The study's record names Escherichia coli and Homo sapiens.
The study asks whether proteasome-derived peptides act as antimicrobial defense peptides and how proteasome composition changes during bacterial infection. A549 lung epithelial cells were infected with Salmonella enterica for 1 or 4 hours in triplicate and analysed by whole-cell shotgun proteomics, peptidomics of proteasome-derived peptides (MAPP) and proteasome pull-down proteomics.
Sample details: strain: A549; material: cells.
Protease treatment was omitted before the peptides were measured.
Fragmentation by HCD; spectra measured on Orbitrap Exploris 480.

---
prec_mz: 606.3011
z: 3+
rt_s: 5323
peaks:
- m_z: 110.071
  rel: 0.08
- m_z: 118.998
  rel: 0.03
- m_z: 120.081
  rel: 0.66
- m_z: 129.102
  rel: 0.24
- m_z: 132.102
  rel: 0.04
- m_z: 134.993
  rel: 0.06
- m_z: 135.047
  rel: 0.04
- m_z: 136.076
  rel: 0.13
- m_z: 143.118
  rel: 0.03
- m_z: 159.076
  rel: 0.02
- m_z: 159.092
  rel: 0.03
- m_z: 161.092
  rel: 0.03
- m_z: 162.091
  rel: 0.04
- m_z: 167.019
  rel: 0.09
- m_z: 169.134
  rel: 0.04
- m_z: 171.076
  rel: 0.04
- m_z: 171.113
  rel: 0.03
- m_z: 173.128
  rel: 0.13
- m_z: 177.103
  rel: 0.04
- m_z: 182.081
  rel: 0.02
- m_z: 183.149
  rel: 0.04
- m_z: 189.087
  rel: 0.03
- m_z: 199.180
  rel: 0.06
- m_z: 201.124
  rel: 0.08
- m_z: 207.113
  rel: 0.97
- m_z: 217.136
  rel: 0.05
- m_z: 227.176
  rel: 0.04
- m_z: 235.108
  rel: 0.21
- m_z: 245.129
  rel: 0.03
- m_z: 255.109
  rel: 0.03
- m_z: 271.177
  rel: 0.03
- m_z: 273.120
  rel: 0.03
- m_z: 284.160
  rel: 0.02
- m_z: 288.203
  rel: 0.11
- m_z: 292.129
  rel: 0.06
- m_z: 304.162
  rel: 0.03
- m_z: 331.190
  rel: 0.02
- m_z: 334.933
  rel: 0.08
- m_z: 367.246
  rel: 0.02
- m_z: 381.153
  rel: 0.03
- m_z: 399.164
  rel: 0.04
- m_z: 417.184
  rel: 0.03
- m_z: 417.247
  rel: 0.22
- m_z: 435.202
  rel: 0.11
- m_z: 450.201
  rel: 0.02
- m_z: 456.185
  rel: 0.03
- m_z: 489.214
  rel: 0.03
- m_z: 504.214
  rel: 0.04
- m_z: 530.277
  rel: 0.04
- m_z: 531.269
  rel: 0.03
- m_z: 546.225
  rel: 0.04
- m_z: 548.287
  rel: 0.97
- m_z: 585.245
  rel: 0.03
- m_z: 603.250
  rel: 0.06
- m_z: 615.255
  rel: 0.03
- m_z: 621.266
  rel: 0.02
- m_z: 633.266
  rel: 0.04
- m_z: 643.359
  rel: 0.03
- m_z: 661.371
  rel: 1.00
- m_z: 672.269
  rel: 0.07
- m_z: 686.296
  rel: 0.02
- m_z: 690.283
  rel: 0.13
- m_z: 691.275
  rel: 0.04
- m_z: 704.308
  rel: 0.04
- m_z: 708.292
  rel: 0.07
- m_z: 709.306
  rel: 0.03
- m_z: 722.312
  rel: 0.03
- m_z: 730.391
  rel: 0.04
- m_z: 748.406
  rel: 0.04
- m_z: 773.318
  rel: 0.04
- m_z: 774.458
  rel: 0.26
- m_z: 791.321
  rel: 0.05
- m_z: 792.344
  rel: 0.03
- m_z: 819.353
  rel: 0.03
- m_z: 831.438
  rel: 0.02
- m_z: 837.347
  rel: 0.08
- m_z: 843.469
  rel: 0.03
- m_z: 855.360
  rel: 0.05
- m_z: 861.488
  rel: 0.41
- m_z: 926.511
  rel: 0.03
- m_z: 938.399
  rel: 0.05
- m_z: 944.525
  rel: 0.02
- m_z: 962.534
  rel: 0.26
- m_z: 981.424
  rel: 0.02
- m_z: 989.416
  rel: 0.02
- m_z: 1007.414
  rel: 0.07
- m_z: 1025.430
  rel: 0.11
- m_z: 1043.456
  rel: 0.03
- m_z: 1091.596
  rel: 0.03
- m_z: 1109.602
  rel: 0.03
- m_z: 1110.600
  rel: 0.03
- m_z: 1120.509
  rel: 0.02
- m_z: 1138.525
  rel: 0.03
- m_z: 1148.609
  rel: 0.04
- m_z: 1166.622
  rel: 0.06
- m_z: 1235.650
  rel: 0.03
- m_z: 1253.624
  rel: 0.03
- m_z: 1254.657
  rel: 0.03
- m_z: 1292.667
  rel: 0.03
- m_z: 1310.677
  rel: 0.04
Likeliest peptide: SFGGGTGSGFTSLLMERL
ID confidence: 99%
Chemical formula: C79H125N21O26S
Calculated mass: 1815.8825 Da
Precursor error: -0.6 ppm
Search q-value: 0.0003
Observed mass: 1815.881 Da
Order taken from the database: S1-F2, G4-T6, G7-S8
Marked peaks:
132.102	y1+
288.203	y2+
417.247	y3+
548.287	y4+
661.371	y5+
331.190	y5++
774.458	y6+
861.488	y7+
962.534	y8+
1109.602	y9+
1166.622	y10+
1310.677	y12+
235.108	b2+
292.129	b3+
708.292	b9+
855.360	b10+
271.177	y2-NH3+
530.277	y4-H2O+
643.359	y5-H2O+
843.469	y7-H2O+
944.525	y8-H2O+
1091.596	y9-H2O+
1148.609	y10-H2O+
1235.650	y11-H2O+
1292.667	y12-H2O+
489.214	b6-H2O+
633.266	b8-H2O+
690.283	b9-H2O+
837.347	b10-H2O+
938.399	b11-H2O+
1025.430	b12-H2O+
1138.525	b13-H2O+
207.113	a2+
159.076	int(GT)
161.092	int(TS-CO)
171.076	int(TS-H2O)
173.128	int(SL-CO)
189.087	int(TS)
199.180	int(LL-CO)
201.124	int(SL)
227.176	int(LL)
273.120	int(GGGT)
120.081	imm. F
1110.600	y9+ isotope